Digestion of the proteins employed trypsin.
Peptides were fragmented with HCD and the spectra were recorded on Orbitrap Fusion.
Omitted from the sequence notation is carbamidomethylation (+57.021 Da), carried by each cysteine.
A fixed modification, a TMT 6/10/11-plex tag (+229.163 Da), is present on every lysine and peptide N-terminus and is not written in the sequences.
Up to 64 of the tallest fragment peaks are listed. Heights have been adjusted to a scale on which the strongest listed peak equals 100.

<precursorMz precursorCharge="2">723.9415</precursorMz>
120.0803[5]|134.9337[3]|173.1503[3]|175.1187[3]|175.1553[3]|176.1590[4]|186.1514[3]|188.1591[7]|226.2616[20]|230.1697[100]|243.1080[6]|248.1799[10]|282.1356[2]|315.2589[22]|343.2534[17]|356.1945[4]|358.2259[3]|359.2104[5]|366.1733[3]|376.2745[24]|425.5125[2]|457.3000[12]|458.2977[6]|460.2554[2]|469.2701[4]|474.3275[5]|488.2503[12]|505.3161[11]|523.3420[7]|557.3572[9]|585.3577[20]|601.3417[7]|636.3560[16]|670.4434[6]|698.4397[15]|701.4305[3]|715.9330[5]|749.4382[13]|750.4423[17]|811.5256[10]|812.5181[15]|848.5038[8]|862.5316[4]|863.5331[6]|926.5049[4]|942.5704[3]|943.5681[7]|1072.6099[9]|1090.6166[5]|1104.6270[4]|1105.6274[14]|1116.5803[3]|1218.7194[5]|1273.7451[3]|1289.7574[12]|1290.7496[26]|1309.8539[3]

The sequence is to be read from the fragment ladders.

Neutral mass 1445.868 Da (precursor m/z 723.9415, 2+).

y ladder from the C-terminus, baseline water + proton = 19.018:
y1 376.2745: +357.2567 = K(+229.16)
y2 505.3161: +129.0416 = E
y3 636.3560: +131.0399 = M
y4 749.4382: +113.0822 = L/I
y5 862.5316: +113.0934 = L/I
y7 1104.6270: +242.0954 = tentatively N + Q, order unknown
What is left from the last y ion to MH+: 342.25 = L/I with the terminal +229.16

b series | from N-terminus | start H+ (1.007):
b1 343.2534: +342.2461 = L/I with the terminal +229.16
b2 457.3000: +114.0466 = N
b3 585.3577: +128.0577 = Q
b4 698.4397: +113.0820 = L/I
b5 811.5256: +113.0859 = L/I
b6 942.5704: +131.0448 = M
Delta mass, final b ion to full peptide (MH+ minus water): 486.29 = tentatively E + K(+229.16), order unknown

Peptide matched to the spectrum: INQILMEK, computed mass 1445.868 Da. Telling L from I takes more than these masses.

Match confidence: 99%
Peaks accounted for: 230.1697 is cleaved tag, 376.2745 is y1, 315.2589 is a1, 585.3577 is b3, 343.2534 is b1, 636.3560 is y3, 698.4397 is b4, 749.4382 is y4, 457.3000 is b2, 505.3161 is y2, 811.5256 is b5, 557.3572 is a3, 670.4434 is a4, 862.5316 is y5, 356.1945 is internal NQI, 1104.6270 is y7, 942.5704 is b6